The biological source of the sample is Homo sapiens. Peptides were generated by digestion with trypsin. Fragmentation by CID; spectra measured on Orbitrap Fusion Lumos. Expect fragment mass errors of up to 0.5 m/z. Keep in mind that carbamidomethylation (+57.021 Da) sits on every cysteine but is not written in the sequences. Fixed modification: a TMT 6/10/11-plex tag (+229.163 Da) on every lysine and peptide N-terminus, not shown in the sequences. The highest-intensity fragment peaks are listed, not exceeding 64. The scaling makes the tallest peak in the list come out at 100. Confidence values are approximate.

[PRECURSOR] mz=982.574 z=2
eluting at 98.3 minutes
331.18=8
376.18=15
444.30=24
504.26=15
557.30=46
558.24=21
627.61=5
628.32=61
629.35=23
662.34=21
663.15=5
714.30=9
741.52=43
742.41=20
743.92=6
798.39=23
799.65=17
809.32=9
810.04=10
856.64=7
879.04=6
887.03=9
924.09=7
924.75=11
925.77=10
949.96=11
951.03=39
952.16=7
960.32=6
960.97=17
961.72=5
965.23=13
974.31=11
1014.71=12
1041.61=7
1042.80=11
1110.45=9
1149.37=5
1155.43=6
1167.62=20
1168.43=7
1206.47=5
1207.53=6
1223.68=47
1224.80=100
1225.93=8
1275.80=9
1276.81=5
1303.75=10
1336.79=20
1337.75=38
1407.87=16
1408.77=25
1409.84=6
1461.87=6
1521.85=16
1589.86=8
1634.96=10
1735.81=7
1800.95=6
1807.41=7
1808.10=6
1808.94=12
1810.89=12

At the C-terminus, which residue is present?
K, lysine.

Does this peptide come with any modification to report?
No, there is none to report.

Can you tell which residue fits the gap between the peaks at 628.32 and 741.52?
The distance between the peaks is 113.20, which fits the residue mass of leucine or isoleucine (L/I), 113.08.

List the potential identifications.
- TLLAIGGWNFGTQK (confidence 0.99)

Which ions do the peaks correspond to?
b1+ 331.18, y1+ 376.18, b2+ 444.30, y2+ 504.26, b3+ 557.30, b3+ isotope 558.24, b4+ 628.32, b4+ isotope 629.35, y4+ 662.34, y4+ isotope 663.15, b5+ 741.52, b5+ isotope 742.41, b6+ 798.39, y5+ 809.32, parent-NH3++ 974.31, b8+ 1041.61, b9+ 1155.43, y9-NH3+ 1206.47, y9+ 1223.68, y10+ 1336.79, y11+ 1407.87